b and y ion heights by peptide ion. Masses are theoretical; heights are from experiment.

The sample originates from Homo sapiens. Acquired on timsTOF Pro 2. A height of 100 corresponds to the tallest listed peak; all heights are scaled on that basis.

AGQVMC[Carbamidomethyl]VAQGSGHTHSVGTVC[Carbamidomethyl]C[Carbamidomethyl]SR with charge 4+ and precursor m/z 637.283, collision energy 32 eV
257.124 100 b3
341.144 33 y5^2
356.193 77 b4
422.182 68 y3
487.233 53 b5
582.212 87 y4
632.282 85 y11^2
647.264 29 b6
681.281 53 y5
746.332 74 b7
761.338 98 b15^2
782.328 51 y6
801.349 25 y15^2
839.350 54 y7
882.899 67 b18^2
900.897 52 y17^2
938.418 30 y8
1025.450 34 y9
1095.967 54 y20^2
1145.501 39 y21^2
1162.509 29 y10

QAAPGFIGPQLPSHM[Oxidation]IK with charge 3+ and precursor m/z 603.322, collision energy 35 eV
271.140 41 b3
364.692 51 y6^2
407.232 16 y3
533.789 29 y9^2
544.291 41 y4
572.283 15 b6
618.842 21 y11^2
631.323 25 y5
685.367 7 b7
728.376 100 y6
742.388 29 b8
769.413 43 y14^2
839.441 39 b9
841.460 23 y7
1066.571 11 y9
1123.593 10 y10

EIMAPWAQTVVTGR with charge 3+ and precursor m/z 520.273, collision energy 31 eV
333.188 92 y3
374.174 100 b3
432.257 70 y4
445.212 51 b4
531.325 57 y5
542.264 27 b5
557.804 22 y10^2
593.322 46 y11^2
632.373 90 y6
728.344 41 b6
760.431 83 y7
799.381 76 b7
831.468 30 y8
1017.548 40 y9
1028.487 28 b9

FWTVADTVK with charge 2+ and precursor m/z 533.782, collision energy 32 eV
246.181 25 y2
334.155 44 b2
462.256 57 y4
533.293 48 y5
632.361 30 y6
733.409 100 y7
919.488 21 y8

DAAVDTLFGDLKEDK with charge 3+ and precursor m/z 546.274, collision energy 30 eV
262.140 80 y2
374.198 100 y6^2
391.182 82 y3
519.277 30 y4
532.785 68 y9^2
640.822 86 y11^2
690.356 60 y12^2
725.875 53 y13^2
747.388 67 y6
804.410 39 y7
951.478 99 y8

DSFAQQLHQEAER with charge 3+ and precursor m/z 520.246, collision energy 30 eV
350.135 11 b3
375.199 24 y3
385.183 36 y6^2
421.172 22 b4
441.725 35 y7^2
504.241 31 y4
505.754 41 y8^2
569.784 46 y9^2
605.302 100 y10^2
632.300 83 y5
678.836 22 y11^2
722.352 25 y12^2
769.359 89 y6
882.443 57 y7
1010.501 29 y8
1138.560 18 y9

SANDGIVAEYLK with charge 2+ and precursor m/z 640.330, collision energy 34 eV
388.146 90 b4
423.260 37 y3
445.168 49 b5
552.303 40 y4
558.252 56 b6
623.340 93 y5
722.408 100 y6
728.357 41 b8
835.492 51 y7
892.514 27 y8
1007.541 43 y9
1121.584 39 y10

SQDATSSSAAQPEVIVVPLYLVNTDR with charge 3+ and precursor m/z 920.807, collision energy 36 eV
505.237 33 y4
545.798 50 y9^2
604.305 38 y5
677.274 40 b7
863.991 100 y15^2
880.452 43 y7
1034.438 38 b11
1090.589 37 y9
1189.658 4 y10
1215.647 12 y23^2

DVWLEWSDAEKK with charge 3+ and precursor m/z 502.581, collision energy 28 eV
238.147 72 y4^2
401.182 32 b3
432.217 100 y7^2
475.287 41 y4
496.738 36 y8^2
553.280 36 y9^2
590.314 64 y5
646.320 53 y10^2
677.346 35 y6
863.426 49 y7
992.468 17 y8
1105.552 25 y9

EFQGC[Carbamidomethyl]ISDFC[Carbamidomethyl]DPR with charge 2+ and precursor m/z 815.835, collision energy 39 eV
272.172 100 y2
387.199 29 y3
405.177 27 b3
547.229 33 y4
622.229 18 b5
694.298 10 y5
735.313 25 b6
809.325 39 y6
822.345 29 b7
896.357 38 y7
937.372 21 b8
1009.441 38 y8
1169.471 31 y9
1226.493 25 y10

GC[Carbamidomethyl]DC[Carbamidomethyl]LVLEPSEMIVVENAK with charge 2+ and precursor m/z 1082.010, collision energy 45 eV
606.201 89 b5
705.269 74 b6
818.354 100 b7
947.396 75 b8
1216.624 45 y11

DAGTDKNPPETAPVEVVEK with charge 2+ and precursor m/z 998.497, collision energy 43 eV
702.305 100 b7
799.456 45 y7
1197.538 19 b12
1197.636 6 y11
1294.689 56 y12